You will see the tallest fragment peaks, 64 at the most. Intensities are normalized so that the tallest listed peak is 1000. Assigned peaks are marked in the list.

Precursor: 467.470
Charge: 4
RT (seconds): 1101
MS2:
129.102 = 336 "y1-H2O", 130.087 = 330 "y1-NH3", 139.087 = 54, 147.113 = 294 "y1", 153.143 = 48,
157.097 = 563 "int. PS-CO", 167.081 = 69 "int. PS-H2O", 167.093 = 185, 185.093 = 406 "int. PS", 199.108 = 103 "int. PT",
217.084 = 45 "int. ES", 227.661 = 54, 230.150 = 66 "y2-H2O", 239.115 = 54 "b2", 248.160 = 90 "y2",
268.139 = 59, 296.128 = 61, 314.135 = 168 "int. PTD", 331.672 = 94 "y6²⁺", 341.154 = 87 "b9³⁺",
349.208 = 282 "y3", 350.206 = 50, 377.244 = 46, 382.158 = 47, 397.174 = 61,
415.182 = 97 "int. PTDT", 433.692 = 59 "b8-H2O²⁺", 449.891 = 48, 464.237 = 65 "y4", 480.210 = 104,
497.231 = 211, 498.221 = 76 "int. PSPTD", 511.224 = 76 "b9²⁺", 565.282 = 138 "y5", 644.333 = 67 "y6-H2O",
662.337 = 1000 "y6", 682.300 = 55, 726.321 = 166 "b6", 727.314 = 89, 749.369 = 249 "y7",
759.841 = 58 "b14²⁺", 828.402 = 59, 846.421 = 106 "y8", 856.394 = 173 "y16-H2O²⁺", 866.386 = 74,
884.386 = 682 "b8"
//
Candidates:
1. HTRESDTGHPSPTDTTK - 99%
PTMs: none
Calculated monoisotopic mass: 1865.8504 Da
Share of listed intensity explained: 82%
Bond coverage: 11 of 16
Species: Leishmania tarentolae
Order taken from the database: H1-T2, R3-D6, T7-G8

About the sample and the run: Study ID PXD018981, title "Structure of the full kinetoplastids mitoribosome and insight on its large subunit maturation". Species in the dataset: Leishmania tarentolae and Trypanosoma cruzi cruzi. Digestion protease: trypsin. The instrument in this experiment was Q Exactive; ions were fragmented by HCD.